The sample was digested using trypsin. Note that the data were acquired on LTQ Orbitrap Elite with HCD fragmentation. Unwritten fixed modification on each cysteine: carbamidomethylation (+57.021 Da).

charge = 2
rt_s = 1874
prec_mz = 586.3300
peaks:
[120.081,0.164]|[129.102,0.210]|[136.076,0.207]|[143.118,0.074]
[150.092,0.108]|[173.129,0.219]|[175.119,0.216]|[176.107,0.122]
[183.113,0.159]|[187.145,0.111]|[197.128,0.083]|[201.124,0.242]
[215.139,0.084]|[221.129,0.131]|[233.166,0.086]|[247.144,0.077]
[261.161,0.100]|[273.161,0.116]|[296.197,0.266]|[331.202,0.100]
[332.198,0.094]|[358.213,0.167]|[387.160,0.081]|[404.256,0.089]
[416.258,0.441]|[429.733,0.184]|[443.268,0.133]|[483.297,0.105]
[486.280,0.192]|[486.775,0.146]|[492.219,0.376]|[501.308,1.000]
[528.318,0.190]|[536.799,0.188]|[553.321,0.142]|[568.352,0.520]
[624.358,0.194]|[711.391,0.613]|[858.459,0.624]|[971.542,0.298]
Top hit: VTLFSAHLQR, 99%
Mods: none | Formula: C53H86N16O14 | Mass error: -4.7 ppm | Explained intensity: 55% | Bonds covered: 8 of 9 | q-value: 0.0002 | Measured neutral mass: 1170.645 Da | Order not fixed by the main ion series: L8-Q9
Peak identities: 120.08 F immonium; 173.13 a2; 175.12 y1; 183.11 b2-H2O; 187.15 internal TL-CO; 197.13 internal TL-H2O; 201.12 b2; 215.14 internal TL; 233.17 internal LF-CO; 261.16 internal LF; 296.20 b3-H2O; 416.26 y3; 429.73 y7++; 443.27 b4-H2O; 486.28 y8++; 536.80 y9++; 553.32 y4; 624.36 y5; 711.39 y6; 858.46 y7; 971.54 y8